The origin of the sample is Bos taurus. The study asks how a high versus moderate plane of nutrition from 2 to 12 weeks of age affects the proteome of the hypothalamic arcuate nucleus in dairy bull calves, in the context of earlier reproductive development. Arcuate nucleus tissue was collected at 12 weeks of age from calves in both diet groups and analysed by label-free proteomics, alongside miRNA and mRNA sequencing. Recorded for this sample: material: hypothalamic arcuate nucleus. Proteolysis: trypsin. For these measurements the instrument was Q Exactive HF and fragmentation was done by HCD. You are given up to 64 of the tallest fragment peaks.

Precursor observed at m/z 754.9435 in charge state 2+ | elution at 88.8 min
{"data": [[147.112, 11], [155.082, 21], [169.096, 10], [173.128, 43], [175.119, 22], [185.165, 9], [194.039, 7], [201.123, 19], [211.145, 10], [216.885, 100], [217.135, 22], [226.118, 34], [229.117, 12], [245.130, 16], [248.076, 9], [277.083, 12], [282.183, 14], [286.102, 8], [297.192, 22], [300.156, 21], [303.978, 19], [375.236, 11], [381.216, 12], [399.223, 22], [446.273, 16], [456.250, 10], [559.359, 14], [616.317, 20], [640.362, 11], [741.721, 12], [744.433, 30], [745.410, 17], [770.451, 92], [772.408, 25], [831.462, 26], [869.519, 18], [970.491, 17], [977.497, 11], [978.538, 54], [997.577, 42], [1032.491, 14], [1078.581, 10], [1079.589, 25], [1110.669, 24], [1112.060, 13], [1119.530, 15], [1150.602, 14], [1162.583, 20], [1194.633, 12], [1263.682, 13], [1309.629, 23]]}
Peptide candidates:
1. EGIVIQVPAVISQR (prob. 90%)
Mods: none | Elemental formula: C67H117N19O20 | Monoisotopic mass: 1507.8722 Da | Mass error: +0.1 ppm | Explained intensity: 24% | Cleavages seen: 6 of 13 | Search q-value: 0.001 | From protein: Synaptosomal-associated protein 47 (SNAP47, A6QP11) | Organism: Bos taurus | Observed mass: 1507.872 Da
Annotation:
  175.119 y1
  770.451 y7
  869.519 y8
  997.577 y9
  1110.669 y10
  300.156 b3
  399.223 b4
  640.362 b6
  381.216 b4-H2O
Probable second peptide in the scan: SIDSEFSNAIASIR, charge 2, m/z 755.38; its peaks: b2 201.123, y3 375.236, y4 446.273, y5 559.359, y7 744.433, y8 831.462, y9 978.538, y12 1309.629